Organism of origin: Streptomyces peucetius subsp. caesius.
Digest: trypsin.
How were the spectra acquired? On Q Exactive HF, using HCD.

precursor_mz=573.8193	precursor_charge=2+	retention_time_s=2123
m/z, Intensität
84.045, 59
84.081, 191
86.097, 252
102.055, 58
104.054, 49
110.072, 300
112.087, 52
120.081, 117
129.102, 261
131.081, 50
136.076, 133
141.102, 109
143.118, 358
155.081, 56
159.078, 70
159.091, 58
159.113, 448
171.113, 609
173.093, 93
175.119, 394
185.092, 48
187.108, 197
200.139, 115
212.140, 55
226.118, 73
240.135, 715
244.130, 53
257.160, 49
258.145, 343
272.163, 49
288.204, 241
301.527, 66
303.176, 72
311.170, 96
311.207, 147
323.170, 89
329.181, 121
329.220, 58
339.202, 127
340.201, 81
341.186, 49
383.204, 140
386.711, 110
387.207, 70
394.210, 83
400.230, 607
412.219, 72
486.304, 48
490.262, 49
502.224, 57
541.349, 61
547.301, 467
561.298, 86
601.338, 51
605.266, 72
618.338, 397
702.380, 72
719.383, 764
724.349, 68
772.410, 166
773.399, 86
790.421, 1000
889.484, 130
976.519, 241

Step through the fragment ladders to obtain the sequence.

The precursor appears at m/z 573.8193 with charge 2+; its neutral mass is 1145.624 Da.

y ladder, read from the C-terminal end, beginning with water plus a proton (19.018):
y1 175.119: +156.101 = R
y ion 303.176: +128.057 = tentatively Q, or A + G, order unknown
y ion 400.230: +97.054 = P
y ion 547.301: +147.071 = F
y ion 618.338: +71.037 = A
y ion 719.383: +101.045 = T
y ion 790.421: +71.038 = A
y ion 889.484: +99.063 = V
y ion 976.519: +87.035 = S
From the last y ion to the intact peptide (MH+): 170.11 = tentatively A + V, or G + L/I, order unknown

b ions, from the N-terminus, starting at a proton (1.007):
b2 171.113: +170.106 = tentatively A + V, or G + L/I, order unknown
b3 258.145: +87.032 = S

Together the steps give <170.106>SVATAFP<128.057>R, with each open stretch written as its mass.

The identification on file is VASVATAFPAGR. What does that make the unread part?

Gap 170.106 -> VA (170.106)
Gap 128.057 -> AG (128.059)
Total: 1145.619 Da calculated, 1145.624 Da from the precursor.

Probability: 0.99
Marked peaks: 790.42 y8 | 719.38 y7 | 240.14 b3-H2O | 171.11 b2 | 400.23 y4 | 547.30 y5 | 159.11 int SV-CO | 618.34 y6 | 175.12 y1 | 143.12 a2 | 258.15 b3 | 976.52 y10 | 187.11 int SV | 772.41 y8-H2O | 383.20 y4-NH3 | 889.48 y9 | 339.20 b4-H2O | 329.18 int ASVA | 120.08 imm. F | 386.71 y8-H2O^2+ | 173.09 int AT | 773.40 y8-NH3 | 226.12 int PAG | 303.18 y3 | 159.08 int AS | 155.08 int AT-H2O | 244.13 int ATA | 112.09 imm. R-NH3 | 131.08 int AS-CO